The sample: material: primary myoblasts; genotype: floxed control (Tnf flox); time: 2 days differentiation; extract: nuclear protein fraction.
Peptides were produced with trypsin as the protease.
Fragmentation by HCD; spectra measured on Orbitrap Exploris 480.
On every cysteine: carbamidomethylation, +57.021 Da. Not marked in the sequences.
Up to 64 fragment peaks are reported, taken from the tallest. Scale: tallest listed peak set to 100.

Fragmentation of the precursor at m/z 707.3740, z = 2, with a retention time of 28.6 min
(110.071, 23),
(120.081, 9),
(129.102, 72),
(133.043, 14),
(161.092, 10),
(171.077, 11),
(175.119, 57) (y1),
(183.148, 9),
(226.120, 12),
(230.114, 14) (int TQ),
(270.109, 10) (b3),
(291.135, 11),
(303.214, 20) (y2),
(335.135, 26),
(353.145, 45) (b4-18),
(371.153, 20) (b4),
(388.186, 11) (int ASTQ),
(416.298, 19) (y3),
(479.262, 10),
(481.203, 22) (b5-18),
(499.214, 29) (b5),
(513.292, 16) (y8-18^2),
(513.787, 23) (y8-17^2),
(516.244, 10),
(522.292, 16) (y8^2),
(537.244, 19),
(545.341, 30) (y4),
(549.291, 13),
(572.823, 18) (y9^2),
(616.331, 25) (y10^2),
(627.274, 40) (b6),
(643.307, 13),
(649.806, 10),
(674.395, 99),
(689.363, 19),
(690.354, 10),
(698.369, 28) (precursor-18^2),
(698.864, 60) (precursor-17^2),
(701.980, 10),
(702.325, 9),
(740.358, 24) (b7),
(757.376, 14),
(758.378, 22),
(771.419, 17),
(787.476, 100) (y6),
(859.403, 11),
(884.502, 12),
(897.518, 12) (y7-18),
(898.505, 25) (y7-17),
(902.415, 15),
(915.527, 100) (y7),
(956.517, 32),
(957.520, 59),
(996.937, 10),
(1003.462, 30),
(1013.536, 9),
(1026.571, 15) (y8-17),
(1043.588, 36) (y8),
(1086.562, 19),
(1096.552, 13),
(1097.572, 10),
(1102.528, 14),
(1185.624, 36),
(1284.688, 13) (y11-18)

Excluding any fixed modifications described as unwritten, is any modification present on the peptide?
Yes, the peptide bears cyclisation to pyroglutamate on the N-terminus.

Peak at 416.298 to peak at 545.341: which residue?
Measured gap 129.043 versus residue mass 129.043: a match to glutamate (E).

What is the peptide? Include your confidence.
[-17.0265]-QASTQQIEELKR (99%)
Another precursor seems to contribute: KCVDINECVTDLHTCTR/3 at m/z 707.66, with y4 537.244, b7 859.403, y7 902.415, y8 1003.462, y9 1102.528